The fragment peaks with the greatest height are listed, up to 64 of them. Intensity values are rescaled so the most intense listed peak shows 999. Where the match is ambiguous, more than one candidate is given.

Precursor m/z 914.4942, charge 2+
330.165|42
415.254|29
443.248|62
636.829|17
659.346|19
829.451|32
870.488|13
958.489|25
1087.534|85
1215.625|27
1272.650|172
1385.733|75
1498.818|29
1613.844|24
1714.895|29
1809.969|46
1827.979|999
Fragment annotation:
- 659.346: y6
- 829.451: y8 +GL
- 958.489: y9 +E
- 1087.534: y10 +E
- 1215.625: y11 +K
- 1272.650: y12 +G
- 636.829: y12++
- 1385.733: y13 +I
- 1498.818: y14 +I
- 1613.844: y15 +D
- 1714.895: y16 +T
- 330.165: b3 +ITD
- 443.248: b4 +I
- 870.488: b8
- 415.254: a4
- 1827.979: p
Plausible peptides: {"ITDIIGKEEGLGAENLR": "99%"}
Theoretical neutral mass: 1826.9738 Da | Matched intensity: 97% | Backbone bonds with an ion: 10 of 16 | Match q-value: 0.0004 | Protein: Acetyl-CoA carboxylase 1 (Acaca, Q5SWU9) | Residues: 1781-1797 | Protein's organism: Mus musculus | Measured neutral mass: 1826.974 Da | Residues the ladder does not order: G10-L11, G12-R17

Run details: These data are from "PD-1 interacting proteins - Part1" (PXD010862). Source organism: Mus musculus. Experimental condition: material: CD4+ effector T cells; extract: Strep-Tactin affinity purification of PD-1 complexes. Digestion enzyme: trypsin. Measurements were performed with Orbitrap Fusion Lumos as the instrument. Peaks come from MaxQuant's processed lists, in which most multiply charged fragments are given as 1+.